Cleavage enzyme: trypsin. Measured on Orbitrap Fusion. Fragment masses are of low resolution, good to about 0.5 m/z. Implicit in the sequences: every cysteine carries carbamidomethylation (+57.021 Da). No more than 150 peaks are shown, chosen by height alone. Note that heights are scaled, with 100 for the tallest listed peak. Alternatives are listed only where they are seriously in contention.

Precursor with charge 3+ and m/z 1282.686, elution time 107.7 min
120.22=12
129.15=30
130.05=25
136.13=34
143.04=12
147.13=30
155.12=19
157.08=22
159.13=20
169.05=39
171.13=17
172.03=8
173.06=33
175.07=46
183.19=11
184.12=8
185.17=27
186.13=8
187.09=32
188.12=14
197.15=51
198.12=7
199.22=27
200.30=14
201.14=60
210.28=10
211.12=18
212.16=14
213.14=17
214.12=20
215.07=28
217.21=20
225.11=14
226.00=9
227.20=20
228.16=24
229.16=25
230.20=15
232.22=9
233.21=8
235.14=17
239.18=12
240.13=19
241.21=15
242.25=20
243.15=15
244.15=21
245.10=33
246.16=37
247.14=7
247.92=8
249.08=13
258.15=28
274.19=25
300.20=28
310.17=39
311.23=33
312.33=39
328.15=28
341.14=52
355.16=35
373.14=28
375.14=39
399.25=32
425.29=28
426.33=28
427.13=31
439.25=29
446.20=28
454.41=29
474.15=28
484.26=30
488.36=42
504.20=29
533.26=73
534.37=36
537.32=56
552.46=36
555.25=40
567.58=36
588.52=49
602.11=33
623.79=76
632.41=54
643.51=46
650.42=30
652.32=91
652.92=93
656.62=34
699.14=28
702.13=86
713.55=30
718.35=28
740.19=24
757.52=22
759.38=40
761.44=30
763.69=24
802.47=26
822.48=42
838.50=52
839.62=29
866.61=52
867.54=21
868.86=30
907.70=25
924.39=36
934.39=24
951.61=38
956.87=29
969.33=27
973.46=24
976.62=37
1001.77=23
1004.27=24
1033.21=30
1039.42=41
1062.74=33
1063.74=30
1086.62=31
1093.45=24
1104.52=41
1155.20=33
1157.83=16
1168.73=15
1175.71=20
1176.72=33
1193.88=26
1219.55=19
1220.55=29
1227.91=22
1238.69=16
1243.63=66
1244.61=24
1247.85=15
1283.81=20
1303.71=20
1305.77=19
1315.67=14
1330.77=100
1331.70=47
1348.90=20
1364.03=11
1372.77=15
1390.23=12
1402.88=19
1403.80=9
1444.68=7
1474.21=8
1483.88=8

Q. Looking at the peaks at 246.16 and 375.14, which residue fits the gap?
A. Spacing 128.98 -> glutamate (E), residue mass 129.04.

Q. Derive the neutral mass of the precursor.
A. (m/z − 1.00728) × 3 = 3845.036 Da.

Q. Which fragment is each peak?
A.
- 147.13: y1
- 246.16: y2
- 375.14: y3
- 446.20: y4
- 533.26: y5
- 632.41: y6
- 761.44: y7
- 924.39: y8
- 1039.42: y9
- 1243.63: y11
- 201.14: b2
- 399.25: b4
- 555.25: b5
- 652.32: b6
- 866.61: b8
- 1062.74: b10
- 1175.71: b11
- 588.52: b11^2+
- 1303.71: b13
- 1402.88: b14
- 702.13: b14^2+
- 129.15: y1-18
- 228.16: y2-18
- 229.16: y2-17
- 183.19: b2-18
- 173.06: a2
- 1330.77: b27^2+ or y12
- 120.22: F immonium
- 136.13: Y immonium
- 867.54: b8 isotope
- 1244.61: y11 isotope
- 1403.80: b14 isotope

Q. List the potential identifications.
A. SLPTRPTIPVLAGVLLTGTDEGLTISGFDYEVSAEVK
ID confidence: 99%

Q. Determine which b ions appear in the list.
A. b2, b4, b5, b6, b8, b10, b11, b13 and b14.

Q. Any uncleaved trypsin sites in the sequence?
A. None present.

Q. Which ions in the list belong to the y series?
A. y1, y2, y3, y4, y5, y6, y7, y8, y9 and y11.